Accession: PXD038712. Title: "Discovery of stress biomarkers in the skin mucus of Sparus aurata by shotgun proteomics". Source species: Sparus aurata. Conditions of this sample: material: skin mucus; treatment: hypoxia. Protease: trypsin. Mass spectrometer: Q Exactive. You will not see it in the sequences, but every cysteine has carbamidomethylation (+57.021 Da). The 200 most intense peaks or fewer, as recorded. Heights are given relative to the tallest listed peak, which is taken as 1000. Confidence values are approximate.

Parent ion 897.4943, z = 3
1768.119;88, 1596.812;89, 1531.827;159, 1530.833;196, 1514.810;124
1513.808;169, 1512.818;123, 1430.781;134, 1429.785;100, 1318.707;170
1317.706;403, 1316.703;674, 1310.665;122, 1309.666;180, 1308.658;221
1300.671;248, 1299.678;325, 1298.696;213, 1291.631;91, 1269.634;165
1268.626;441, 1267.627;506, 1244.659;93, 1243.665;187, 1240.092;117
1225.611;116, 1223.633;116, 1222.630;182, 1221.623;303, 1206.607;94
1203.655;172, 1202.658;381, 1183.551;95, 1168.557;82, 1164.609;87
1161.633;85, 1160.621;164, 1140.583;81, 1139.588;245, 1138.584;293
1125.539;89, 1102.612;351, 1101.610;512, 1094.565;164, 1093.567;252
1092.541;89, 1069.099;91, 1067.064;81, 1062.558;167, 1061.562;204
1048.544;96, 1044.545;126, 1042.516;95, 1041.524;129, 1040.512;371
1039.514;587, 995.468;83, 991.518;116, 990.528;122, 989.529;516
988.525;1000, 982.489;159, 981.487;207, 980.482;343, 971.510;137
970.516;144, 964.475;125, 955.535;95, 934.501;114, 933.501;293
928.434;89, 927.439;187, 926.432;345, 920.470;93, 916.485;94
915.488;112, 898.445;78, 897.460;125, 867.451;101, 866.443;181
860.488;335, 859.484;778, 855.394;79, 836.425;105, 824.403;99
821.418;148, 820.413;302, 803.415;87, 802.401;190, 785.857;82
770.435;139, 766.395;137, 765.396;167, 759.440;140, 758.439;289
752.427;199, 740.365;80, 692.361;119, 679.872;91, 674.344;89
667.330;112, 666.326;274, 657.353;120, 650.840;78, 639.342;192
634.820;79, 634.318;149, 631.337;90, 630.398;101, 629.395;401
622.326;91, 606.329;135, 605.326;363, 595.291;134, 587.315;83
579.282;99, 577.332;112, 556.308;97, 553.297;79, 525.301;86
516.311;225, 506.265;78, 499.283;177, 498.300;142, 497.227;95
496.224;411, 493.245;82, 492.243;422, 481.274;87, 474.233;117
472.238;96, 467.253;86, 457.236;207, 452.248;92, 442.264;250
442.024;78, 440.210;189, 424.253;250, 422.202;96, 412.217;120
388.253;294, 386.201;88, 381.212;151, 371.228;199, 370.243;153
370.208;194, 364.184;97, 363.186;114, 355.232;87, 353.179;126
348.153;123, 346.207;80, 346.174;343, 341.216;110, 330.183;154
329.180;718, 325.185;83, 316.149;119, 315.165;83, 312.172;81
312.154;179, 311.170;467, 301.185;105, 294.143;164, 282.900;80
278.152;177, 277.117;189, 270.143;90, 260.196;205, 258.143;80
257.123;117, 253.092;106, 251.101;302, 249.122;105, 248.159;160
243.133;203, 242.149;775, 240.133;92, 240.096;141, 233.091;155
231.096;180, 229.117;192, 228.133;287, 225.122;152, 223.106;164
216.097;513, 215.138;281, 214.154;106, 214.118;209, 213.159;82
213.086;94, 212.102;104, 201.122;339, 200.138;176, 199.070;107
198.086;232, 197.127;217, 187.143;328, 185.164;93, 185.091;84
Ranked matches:
  YSLQLSQLQVTINTLETELQQLK (confidence 99%)
Molecular formula: C119H200N30O40; Error: +2.7 ppm; Protein: Keratin 99 (LOC115581206, A0A671TU92); Position in protein: 418-440; Organism: Sparus aurata
What each peak is:
  260.196 y2 +LK
  388.253 y3 +Q
  516.311 y4 +Q
  629.395 y5 +L
  758.439 y6 +E
  859.484 y7 +T
  988.525 y8 +E
  1101.610 y9 +L
  1202.658 y10 +T
  1316.703 y11 +N
  1429.785 y12 +I
  1530.833 y13 +T
  251.101 b2 +YS
  364.184 b3 +L
  492.243 b4 +Q
  605.326 b5 +L
  692.361 b6 +S
  820.413 b7 +Q
  933.501 b8 +L
  1061.562 b9 +Q
  1160.621 b10 +V
  370.243 y3-18
  371.228 y3-17
  498.300 y4-18
  499.283 y4-17
  970.516 y8-18
  1298.696 y11-18
  1299.678 y11-17
  1512.818 y13-18
  1513.808 y13-17
  233.091 b2-18
  346.174 b3-18
  474.233 b4-18
  587.315 b5-18
  674.344 b6-18
  802.401 b7-18
  915.488 b8-18
  1243.665 b11-18
  223.106 a2
  577.332 a5
  187.143 internal TI-28
  197.127 internal TI-18
  198.086 internal SQ-18
  200.138 internal QV-28
  201.122 internal SL
  213.086 internal ET-18
  214.154 internal LQ-28
  215.138 internal TI
  216.097 internal SQ
  225.122 internal LE-18
  228.133 internal QV
  231.096 internal ET
  242.149 internal LQ
  243.133 internal LE
  257.123 internal QQ
  311.170 internal SLQ-18
  329.180 internal SLQ
  341.216 internal LQV
  355.232 internal LQL
  370.208 internal QLQ
  442.264 internal SLQL
  457.236 internal QLSQ
  472.238 internal TELQ
  312.172 internal SLQ-18 isotope
  330.183 internal SLQ isotope
  493.245 b4 isotope
  606.329 b5 isotope
  630.398 y5 isotope
  759.440 y6 isotope
  821.418 b7 isotope
  860.488 y7 isotope
  916.485 b8-18 isotope
  934.501 b8 isotope
  989.529 y8 isotope
  990.528 y8 2nd isotope
  1062.558 b9 isotope
  1102.612 y9 isotope
  1161.633 b10 isotope
  1203.655 y10 isotope
  1244.659 b11-18 isotope
  1300.671 y11-17 isotope
  1317.706 y11 isotope
  1318.707 y11 2nd isotope
  1430.781 y12 isotope
  1514.810 y13-17 isotope
  1531.827 y13 isotope
Looks chimeric with: FEALAAHDALVELSGALNTVAVSMMK, 3+, precursor 896.80. Ions: b2 277.117, y2 278.152, b3 348.153, y4 496.224, y5 595.291, y6 666.326, b7 740.365, y7 765.396, b8 855.394, y8 866.443, b9 926.432, y9 980.482, b10 1039.514, y10 1093.567, b11 1138.584, y11 1164.609, y12 1221.623, b12 1267.627, y13 1308.658